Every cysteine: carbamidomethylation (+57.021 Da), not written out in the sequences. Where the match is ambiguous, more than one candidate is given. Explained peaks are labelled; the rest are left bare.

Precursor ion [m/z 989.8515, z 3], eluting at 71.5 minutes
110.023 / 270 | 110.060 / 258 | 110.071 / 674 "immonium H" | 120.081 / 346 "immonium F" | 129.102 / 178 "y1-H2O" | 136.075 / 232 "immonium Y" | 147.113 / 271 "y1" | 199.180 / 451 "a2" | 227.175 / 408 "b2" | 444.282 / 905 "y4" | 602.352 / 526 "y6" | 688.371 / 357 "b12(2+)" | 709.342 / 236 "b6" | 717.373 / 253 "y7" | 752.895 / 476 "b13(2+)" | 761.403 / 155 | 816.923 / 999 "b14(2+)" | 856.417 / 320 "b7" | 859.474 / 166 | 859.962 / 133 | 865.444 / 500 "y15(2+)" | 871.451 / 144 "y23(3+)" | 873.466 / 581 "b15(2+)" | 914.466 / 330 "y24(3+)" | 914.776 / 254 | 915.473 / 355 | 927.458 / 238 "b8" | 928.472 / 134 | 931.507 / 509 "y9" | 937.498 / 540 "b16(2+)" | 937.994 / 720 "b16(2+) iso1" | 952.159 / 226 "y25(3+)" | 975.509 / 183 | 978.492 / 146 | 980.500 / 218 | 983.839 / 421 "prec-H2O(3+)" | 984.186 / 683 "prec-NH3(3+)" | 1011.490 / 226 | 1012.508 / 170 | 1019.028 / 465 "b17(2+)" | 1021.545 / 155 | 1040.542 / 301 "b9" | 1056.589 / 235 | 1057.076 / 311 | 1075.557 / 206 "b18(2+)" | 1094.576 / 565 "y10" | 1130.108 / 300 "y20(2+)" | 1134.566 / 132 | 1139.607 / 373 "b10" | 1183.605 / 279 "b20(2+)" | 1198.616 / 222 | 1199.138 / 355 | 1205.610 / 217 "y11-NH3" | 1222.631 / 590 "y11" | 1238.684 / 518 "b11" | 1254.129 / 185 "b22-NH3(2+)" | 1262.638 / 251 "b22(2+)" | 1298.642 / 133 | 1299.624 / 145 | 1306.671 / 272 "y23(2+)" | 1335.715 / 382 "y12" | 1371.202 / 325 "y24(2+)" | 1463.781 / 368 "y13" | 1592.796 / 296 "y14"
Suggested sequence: ILETDHFALVVHEQIQYLTDGTPSLK
Assignment confidence: 99%
Modified residues: none | Monoisotopic mass: 2966.5389 Da | Error: -2.1 ppm | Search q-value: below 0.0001 | Protein match: Cystathionine beta-synthase (cbsa, A0A2U9AWE5) | Protein positions: 531-556

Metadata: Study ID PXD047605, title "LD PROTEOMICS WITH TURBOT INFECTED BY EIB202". This sample is of Scophthalmus maximus origin. Experimental condition: material: liver lipid droplets; time: 48 hours post-injection; treatment: PBS injection (control). The proteins were cleaved with trypsin. Fragmentation: HCD; instrument: Q Exactive HF.